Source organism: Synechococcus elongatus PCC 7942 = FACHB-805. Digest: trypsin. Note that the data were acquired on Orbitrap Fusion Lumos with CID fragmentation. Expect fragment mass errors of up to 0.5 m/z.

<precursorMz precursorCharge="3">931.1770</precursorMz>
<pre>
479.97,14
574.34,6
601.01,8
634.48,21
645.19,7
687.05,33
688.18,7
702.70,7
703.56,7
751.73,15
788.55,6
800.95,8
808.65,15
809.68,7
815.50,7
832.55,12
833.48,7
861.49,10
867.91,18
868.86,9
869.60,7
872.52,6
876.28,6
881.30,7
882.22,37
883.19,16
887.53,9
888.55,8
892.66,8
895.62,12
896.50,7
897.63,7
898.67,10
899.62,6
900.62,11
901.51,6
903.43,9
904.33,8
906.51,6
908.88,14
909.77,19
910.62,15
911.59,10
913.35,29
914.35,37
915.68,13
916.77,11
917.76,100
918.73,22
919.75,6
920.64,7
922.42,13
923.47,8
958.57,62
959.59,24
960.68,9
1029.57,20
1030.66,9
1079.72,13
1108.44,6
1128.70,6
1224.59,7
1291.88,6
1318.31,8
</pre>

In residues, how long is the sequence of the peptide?
Length: 22 residues.

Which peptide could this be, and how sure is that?
(+229.16)-DK(+229.16)GLATGVGDEGGFAPNLGSNK(+229.16) (99%)

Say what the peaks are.
y7²⁺ 479.97, b8²⁺ 601.01, y4 634.48, b10²⁺ 687.05, b11²⁺ 751.73, b13²⁺ 808.65, y6 861.49, b4 872.52, b14²⁺ 882.22, b15²⁺ 917.76, y7 958.57, y7 M+1 959.59, y8 1029.57, y8 M+1 1030.66, b18²⁺ 1079.72, b19²⁺ 1108.44

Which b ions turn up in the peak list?
b4, b8, b10, b11, b13, b14, b15, b18 and b19.